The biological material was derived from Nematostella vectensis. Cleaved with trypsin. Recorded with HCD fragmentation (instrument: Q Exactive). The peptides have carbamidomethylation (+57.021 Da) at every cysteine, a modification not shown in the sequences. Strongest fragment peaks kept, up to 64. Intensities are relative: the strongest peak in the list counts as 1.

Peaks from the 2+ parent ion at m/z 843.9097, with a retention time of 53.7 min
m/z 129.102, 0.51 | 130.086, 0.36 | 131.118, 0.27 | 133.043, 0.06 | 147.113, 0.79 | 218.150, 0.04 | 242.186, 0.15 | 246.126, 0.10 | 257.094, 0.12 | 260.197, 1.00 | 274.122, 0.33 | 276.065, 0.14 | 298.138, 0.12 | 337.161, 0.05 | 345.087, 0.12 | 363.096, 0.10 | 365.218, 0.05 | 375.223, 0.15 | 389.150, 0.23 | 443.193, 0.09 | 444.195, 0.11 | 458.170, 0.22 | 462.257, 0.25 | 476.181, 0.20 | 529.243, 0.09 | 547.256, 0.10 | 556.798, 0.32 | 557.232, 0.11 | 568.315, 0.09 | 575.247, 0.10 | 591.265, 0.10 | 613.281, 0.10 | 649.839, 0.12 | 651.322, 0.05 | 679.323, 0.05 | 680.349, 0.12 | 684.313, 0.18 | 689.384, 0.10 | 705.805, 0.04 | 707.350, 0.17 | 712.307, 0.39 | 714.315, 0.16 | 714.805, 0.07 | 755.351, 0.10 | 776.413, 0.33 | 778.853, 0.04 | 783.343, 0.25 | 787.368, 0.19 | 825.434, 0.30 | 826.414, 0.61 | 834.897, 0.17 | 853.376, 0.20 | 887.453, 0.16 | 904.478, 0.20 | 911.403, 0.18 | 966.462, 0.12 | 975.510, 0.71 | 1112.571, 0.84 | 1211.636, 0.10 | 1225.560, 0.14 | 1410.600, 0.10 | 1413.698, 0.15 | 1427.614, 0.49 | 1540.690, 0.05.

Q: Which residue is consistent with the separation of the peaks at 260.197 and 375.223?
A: It works out to 115.026, which fits aspartate (D) (residue mass 115.027).

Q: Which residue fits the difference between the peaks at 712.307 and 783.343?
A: Gap: 71.036 | Match: alanine (A) | Residue mass: 71.037

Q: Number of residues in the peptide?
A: The peptide is 15 residues long.

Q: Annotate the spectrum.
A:
147.113	y1
260.197	y2
375.223	y3
462.257	y4
689.384	y6
776.413	y7
904.478	y8
975.510	y9
1112.571	y10
1211.636	y11
649.839	y12^2
1413.698	y13
707.350	y13^2
787.368	y14^2
274.122	b2
389.150	b3
476.181	b4
575.247	b5
712.307	b6
783.343	b7
911.403	b8
1225.560	b11
613.281	b11^2
1427.614	b13
714.315	b13^2
1540.690	b14
129.102	y1-18
130.086	y1-17
242.186	y2-18
887.453	y8-17
778.853	y14-17^2
458.170	b4-18
557.232	b5-18
1410.600	b13-17
705.805	b13-17^2
246.126	a2
547.256	a5
684.313	a6
755.351	a7
834.897	precursor-18^2
276.065	internal CD
337.161	internal HAQ
345.087	internal CDS-18
363.096	internal CDS
133.043	imm C(cam)

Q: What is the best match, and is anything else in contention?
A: LCDSVHAQSNLSDIK
Assignment confidence: 0.99